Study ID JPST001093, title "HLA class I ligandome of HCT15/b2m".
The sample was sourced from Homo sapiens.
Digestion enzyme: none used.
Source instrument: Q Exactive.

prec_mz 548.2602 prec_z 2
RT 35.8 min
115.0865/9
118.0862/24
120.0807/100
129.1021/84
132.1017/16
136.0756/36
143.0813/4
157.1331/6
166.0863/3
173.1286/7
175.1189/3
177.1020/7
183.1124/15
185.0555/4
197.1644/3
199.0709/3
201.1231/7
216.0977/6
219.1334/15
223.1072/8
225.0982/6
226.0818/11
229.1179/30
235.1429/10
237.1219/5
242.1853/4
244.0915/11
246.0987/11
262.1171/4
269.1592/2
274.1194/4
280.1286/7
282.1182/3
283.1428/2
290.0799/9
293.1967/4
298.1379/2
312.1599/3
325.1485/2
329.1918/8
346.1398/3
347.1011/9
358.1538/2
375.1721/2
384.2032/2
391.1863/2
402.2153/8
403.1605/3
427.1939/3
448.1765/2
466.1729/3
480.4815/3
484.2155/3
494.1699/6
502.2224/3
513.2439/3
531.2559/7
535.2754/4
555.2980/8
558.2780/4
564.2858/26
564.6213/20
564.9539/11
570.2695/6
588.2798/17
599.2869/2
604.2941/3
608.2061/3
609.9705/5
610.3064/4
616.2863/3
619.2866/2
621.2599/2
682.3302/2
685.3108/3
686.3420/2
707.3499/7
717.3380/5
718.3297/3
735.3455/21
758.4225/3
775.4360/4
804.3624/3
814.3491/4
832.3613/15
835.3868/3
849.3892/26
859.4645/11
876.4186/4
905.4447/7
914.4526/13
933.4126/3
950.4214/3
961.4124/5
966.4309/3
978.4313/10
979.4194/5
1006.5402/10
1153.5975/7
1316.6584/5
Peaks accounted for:
- 118.0862: y1 +V
- 484.2155: y8++
- 375.1721: b3 +KMD
- 735.3455: b6 +MKT
- 849.3892: b7 +N
- 978.4313: b8 +E
- 229.1179: y2-H2O
- 616.2863: b5-H2O
- 717.3380: b6-H2O
- 718.3297: b6-NH3
- 832.3613: b7-NH3
- 961.4124: b8-NH3
Top candidate: KMDMKTNEV, probability 98%
Mods: none
Elemental formula: C44H78N12O16S2
Theoretical neutral mass: 1094.5100 Da
Mass error: -3.8 ppm
Intensity explained: 17%
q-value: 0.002
From protein: Hydrocephalus-inducing protein homolog (HYDIN, Q4G0P3)
Protein positions: 2806-2814
Order not shown by the fragments: M2-D3, M4-T6